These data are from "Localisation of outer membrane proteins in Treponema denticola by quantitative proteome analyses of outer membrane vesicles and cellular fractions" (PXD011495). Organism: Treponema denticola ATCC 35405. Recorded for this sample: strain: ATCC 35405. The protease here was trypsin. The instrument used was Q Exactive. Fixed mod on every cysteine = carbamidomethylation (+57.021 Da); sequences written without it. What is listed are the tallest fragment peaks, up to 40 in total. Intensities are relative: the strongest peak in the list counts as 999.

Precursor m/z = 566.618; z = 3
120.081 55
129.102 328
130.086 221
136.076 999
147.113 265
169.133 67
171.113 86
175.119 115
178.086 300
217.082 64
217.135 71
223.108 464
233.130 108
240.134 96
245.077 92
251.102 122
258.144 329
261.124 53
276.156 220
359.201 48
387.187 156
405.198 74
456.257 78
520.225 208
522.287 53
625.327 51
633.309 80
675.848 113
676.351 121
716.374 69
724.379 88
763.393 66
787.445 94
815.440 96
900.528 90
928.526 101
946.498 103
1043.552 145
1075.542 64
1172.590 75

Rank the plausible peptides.
YSPTTRPYVLDEEK (very strong)

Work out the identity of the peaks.
m/z 147.11: y1
m/z 276.16: y2
m/z 405.20: y3
m/z 520.23: y4
m/z 633.31: y5
m/z 625.33: y10^2
m/z 675.85: y11^2
m/z 724.38: y12^2
m/z 251.10: b2
m/z 129.10: y1-H2O
m/z 130.09: y1-NH3
m/z 258.14: y2-H2O
m/z 387.19: y3-H2O
m/z 223.11: a2
m/z 217.08: internal-DE-CO
m/z 233.13: internal-PY-CO
m/z 245.08: internal-DE
m/z 261.12: internal-PY
m/z 456.26: internal-PTTR
m/z 716.37: internal-PTTRPY
m/z 136.08: imm. Y
m/z 676.35: y11^2 iso1